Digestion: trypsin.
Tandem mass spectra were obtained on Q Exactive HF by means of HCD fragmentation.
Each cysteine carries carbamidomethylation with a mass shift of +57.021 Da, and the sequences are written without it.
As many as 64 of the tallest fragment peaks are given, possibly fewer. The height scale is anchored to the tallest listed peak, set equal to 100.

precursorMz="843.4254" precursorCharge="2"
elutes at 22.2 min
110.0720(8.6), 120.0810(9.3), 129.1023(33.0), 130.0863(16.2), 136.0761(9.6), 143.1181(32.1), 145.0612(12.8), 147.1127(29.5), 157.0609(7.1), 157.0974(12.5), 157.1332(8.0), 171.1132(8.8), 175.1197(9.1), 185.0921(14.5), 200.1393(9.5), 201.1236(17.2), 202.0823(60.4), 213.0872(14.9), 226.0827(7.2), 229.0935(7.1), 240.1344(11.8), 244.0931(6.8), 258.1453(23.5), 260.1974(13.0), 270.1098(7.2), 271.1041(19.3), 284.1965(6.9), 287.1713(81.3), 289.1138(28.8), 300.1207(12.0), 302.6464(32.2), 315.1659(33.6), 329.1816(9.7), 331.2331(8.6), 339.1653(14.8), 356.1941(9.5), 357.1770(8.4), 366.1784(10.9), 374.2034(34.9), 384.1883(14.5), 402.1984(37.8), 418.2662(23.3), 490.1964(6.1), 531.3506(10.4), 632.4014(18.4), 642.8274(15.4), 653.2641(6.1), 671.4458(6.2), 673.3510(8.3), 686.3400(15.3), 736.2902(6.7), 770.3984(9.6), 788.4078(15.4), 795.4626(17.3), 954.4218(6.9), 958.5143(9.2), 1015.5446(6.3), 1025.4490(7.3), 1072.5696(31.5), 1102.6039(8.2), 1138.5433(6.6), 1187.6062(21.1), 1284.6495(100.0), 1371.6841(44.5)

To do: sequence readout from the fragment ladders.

Charge 2+ and m/z 843.4254 put the neutral mass of the precursor at 1684.836 Da.

The y ladder begins at 19.018 (water plus a proton) and is read from the C-terminus:
y1 147.1127: +128.0949 = K
y2 260.1974: +113.0847 = L/I
y3 331.2331: +71.0357 = A
y4 418.2662: +87.0331 = S
y5 531.3506: +113.0844 = L/I
y6 632.4014: +101.0508 = T
y7 795.4626: +163.0612 = Y
y8 958.5143: +163.0517 = Y
y9 1015.5446: +57.0303 = G
y10 1072.5696: +57.0250 = G
y11 1187.6062: +115.0366 = D
y12 1284.6495: +97.0433 = P
y13 1371.6841: +87.0346 = S
What is left from the last y ion to MH+: 314.16 = possibly K + W (order not shown)

b ions, from the N-terminus, starting at a proton (1.007):
b2 145.0612: +144.0539 = possibly G + S (order not shown)
b3 202.0823: +57.0211 = G
b4 315.1659: +113.0836 = L/I
b5 402.1984: +87.0325 = S

The steps fix [144.0539 Da]GLSPDGGYYTLSALK, where a mass stands for residues that they leave open. Mass does not tell L from I, so L stands for either.

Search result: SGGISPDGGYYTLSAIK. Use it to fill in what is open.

144.0539: SG, 144.053 by calculation
The whole peptide comes to 1684.831 Da, against 1684.836 measured.

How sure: 99%
Peak labels: [(1284.65, "y12"), (287.17, "a4"), (202.08, "b3"), (1371.68, "y13"), (402.20, "b5"), (374.20, "a5"), (315.17, "b4"), (129.10, "y1-18"), (143.12, "internal GI-28"), (1072.57, "y10"), (147.11, "y1"), (258.15, "internal GIS"), (418.27, "y4"), (1187.61, "y11"), (632.40, "y6"), (795.46, "y7"), (201.12, "internal IS"), (130.09, "y1-17"), (642.83, "y12^2"), (686.34, "y13^2"), (213.09, "internal PD"), (384.19, "b5-18"), (185.09, "internal SP"), (260.20, "y2"), (145.06, "b2"), (157.10, "internal SP-28"), (300.12, "internal SPD"), (240.13, "internal GIS-18"), (531.35, "y5"), (136.08, "immonium Y"), (958.51, "y8"), (171.11, "internal GI"), (331.23, "y3"), (270.11, "internal PDG"), (1015.54, "y9"), (490.20, "internal PDGGY")]